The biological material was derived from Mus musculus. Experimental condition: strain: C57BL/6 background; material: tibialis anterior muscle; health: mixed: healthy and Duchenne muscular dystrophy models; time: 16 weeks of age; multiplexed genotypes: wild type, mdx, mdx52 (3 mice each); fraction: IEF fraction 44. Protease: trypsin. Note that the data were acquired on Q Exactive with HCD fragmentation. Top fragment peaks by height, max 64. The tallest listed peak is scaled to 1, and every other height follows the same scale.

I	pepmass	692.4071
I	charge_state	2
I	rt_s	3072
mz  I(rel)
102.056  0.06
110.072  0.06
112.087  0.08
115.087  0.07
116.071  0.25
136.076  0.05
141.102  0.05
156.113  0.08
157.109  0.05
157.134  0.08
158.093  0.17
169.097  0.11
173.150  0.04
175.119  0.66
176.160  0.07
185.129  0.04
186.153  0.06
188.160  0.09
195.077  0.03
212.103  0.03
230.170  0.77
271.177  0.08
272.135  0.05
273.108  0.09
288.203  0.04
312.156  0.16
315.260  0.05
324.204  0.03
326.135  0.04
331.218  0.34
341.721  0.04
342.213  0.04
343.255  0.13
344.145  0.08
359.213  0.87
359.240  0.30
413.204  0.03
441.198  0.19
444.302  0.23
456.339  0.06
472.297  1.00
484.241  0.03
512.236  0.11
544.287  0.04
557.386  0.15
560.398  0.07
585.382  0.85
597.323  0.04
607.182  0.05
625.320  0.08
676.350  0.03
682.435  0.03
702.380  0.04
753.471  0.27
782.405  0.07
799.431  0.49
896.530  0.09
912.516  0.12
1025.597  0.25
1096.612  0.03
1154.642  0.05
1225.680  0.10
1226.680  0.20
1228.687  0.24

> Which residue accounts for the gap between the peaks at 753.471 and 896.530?
The gap comes to 143.059. The residue that fits is glutamate (E) with methylation, residue mass 143.058.

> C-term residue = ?
Arginine (R).

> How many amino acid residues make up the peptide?
Residues: 10.

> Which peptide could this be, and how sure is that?
(tmt)-ELIPAE(me)EALR 0.85

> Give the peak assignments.
102.056 imm. E | 112.087 imm. R-NH3 | 141.102 int. PA-CO | 157.109 y1-H2O | 157.134 int. AL-CO | 158.093 y1-NH3 | 169.097 int. PA | 175.119 y1 | 185.129 int. AL | 230.170 whole tag | 271.177 y2-NH3 | 273.108 int. E(me)E | 288.203 y2 | 312.156 int. PAE(me) | 326.135 int. AE(me)E-H2O | 331.218 a1 | 342.213 y3-NH3 | 344.145 int. AE(me)E | 359.213 b1 | 359.240 y3 | 441.198 int. PAE(me)E | 444.302 a2 | 472.297 b2 | 512.236 int. PAE(me)EA | 557.386 a3 | 585.382 b3 | 625.320 int. PAE(me)EAL | 682.435 b4 | 702.380 y6 | 753.471 b5 | 782.405 y7-NH3 | 799.431 y7 | 896.530 b6 | 912.516 y8 | 1025.597 y9 | 1096.612 b8

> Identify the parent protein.
Plectin (Plec, Q9QXS1), residues 3933 to 3942.

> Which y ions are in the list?
y1, y2, y3, y6, y7, y8 and y9.